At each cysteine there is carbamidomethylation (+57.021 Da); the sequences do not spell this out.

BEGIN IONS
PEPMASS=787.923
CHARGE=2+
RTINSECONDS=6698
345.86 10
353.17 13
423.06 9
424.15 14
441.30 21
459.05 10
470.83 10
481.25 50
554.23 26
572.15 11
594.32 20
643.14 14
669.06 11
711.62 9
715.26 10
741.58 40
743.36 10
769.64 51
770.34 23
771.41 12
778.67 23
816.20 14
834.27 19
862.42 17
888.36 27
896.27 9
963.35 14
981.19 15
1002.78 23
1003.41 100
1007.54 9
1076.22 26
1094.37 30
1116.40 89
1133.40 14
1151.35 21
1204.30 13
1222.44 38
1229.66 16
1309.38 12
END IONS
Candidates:
1. ESEIIDFFLGASLK(+6.02) (99%)
Theoretical neutral mass: 1573.8335 Da
Backbone bonds with an ion: 10 of 13
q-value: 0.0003
Stretches of unproven order: E1-E3, L13-K14
Peak assignments:
345.86	b3
353.17	y3
424.15	y4
459.05	b4
481.25	y5
554.23	b5-H2O
572.15	b5
594.32	y6
669.06	b6-H2O
741.58	y7
778.67	parent-H2O^2
816.20	b7-H2O
834.27	b7
888.36	y8
963.35	b8-H2O
981.19	b8
1003.41	y9
1094.37	b9
1116.40	y10
1133.40	b10-H2O
1151.35	b10
1222.44	b11
1229.66	y11
1309.38	b12

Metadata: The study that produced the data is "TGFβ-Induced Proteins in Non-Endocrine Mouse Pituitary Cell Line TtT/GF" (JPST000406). Sample organism: Mus musculus. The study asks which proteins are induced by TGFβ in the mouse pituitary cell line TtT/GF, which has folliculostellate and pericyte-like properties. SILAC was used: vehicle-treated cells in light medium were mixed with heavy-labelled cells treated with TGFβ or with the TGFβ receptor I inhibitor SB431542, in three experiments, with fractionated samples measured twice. Sample conditions: strain: TtT/GF; material: cultured cells; silac mix: vehicle (light) and TGFβ (heavy); fraction: fraction 2. Protease used: trypsin. What were the spectra measured on? LTQ Orbitrap. Low-resolution MS/MS; allow 0.5 m/z on fragment masses.